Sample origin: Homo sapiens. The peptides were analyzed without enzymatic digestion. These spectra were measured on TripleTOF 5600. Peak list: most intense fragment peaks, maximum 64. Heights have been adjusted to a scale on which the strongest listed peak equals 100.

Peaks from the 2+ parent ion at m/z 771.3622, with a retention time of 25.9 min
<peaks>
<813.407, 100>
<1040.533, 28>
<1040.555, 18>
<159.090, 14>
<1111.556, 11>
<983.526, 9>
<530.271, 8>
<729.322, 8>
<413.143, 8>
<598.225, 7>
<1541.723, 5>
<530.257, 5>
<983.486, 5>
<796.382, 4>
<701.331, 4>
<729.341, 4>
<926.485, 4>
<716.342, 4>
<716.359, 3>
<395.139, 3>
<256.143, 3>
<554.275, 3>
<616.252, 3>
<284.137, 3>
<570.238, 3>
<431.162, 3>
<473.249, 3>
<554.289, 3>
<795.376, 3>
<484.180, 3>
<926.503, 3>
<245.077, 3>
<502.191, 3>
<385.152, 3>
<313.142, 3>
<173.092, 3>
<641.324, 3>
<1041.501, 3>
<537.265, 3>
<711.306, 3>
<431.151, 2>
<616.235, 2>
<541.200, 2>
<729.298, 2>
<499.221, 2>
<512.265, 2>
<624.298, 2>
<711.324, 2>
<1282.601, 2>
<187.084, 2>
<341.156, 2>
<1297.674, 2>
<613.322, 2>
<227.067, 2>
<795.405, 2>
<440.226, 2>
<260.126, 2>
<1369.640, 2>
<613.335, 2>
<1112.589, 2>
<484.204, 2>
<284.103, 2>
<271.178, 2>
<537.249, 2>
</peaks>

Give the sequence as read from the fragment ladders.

Precursor: m/z 771.3622; charge: 2+; neutral mass: 1540.710 Da.

From the C-terminus, the y series, with water plus one proton (19.018) as its origin:
y2 173.092: +154.074 = a gap that fits G + P (order open)
y3 260.126: +87.034 = S
y5 473.249: +213.123 = a gap that fits G + R, or N + V (order open)
y6 530.271: +57.022 = G
y7 716.342: +186.071 = W
y8 813.407: +97.065 = P
y9 926.485: +113.078 = L/I
y? 1040.533: +114.048 = a mass that would fit N, or G + G
y? 1111.556: +71.023 = A
Spacing between the final y ion and MH+: 430.16 = an unresolved gap

Here is the b series, read from the N-terminus and starting from a proton (1.007):
b2 245.077: +244.070 = a gap that fits D + E, or M(+15.99) + P (order open)
b3 431.151: +186.074 = W
b4 502.191: +71.040 = A
b? 616.235: +114.044 = a mass that would fit N, or G + G
b? 729.322: +113.087 = L/I
b? 1282.601: +553.279 = an unresolved gap
b? 1369.640: +87.039 = S
MH+ minus water minus the last b ion: 154.07 = a gap that fits G + P (order open)

Partial sequence: <244.070>WA<114.044>LPWG<213.123>S<154.074>. L = Leu or Ile.

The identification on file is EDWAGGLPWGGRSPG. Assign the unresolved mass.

ED weighs 244.070, for the gap of 244.070.
GG weighs 114.043, for the gap of 114.044.
GR weighs 213.123, for the gap of 213.123.
PG weighs 154.074, for the gap of 154.074.
Whole peptide: calculated 1540.706 Da, measured 1540.710.

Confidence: very strong
Explained peaks: 159.090 = immonium W, 173.092 = y2, 227.067 = b2-18, 245.077 = b2, 260.126 = y3, 413.143 = b3-18, 431.151 = b3, 473.249 = y5, 484.180 = b4-18, 502.191 = b4, 512.265 = y6-18, 530.271 = y6, 541.200 = b5-18, 598.225 = b6-18, 616.235 = b6, 701.331 = a7, 711.306 = b7-18, 716.342 = y7, 729.322 = b7, 795.376 = y8-18, 796.382 = y8-17, 813.407 = y8, 926.485 = y9, 1040.533 = y11, 1111.556 = y12, 1282.601 = b12, 1369.640 = b13, 1541.723 = prec